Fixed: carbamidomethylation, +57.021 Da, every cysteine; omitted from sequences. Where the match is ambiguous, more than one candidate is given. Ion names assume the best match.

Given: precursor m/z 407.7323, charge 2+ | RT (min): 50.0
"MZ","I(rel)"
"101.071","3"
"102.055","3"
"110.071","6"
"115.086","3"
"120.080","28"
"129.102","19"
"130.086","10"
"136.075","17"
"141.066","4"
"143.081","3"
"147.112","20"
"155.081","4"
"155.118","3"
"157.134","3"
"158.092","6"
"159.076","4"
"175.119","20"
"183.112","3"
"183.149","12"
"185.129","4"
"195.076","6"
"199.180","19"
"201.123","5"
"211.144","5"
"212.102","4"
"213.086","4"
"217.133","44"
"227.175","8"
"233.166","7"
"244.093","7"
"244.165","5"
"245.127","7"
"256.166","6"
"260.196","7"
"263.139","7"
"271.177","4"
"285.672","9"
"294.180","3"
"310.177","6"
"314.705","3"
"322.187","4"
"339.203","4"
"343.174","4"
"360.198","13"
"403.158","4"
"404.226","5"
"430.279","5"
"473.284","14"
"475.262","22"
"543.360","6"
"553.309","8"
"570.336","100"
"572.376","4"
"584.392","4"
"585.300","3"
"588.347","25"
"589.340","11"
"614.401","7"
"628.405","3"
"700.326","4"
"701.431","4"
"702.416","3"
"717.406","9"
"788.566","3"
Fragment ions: {"Q immonium": 101.071, "F immonium": 120.080, "y1-NH3": 158.092, "y1": 175.119, "int(PI-CO)": 183.149, "int(PI)": 211.144, "a2": 217.133, "b2": 245.127, "y5(2+)": 285.672, "int(PIQ)": 339.203, "y3-NH3": 343.174, "y3": 360.198, "y4": 473.284, "y5-NH3": 553.309, "y5": 570.336, "y6": 717.406}
Proposed peptide: PFPIQGR
Match confidence: 98%
Mods: none | Molecular formula: C38H59N11O9 | Bond coverage: 5 of 6 | Source protein: Uncharacterized protein (g.46380, A0A1B6GPX4) | Protein positions: 18-24 | Order not shown by the fragments: Q5-G6

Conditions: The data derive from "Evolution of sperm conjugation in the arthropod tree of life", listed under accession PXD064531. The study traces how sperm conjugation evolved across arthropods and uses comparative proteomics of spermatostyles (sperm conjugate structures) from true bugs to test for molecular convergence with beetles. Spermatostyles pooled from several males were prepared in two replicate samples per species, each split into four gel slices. Experimental condition: organism: Cuerna striata; material: spermatostyles (pooled from several males); extract: SDS-PAGE gel slice, in-gel tryptic digest; fraction: gel slice 3. The protease used was trypsin. Instrument used: Orbitrap Fusion Lumos.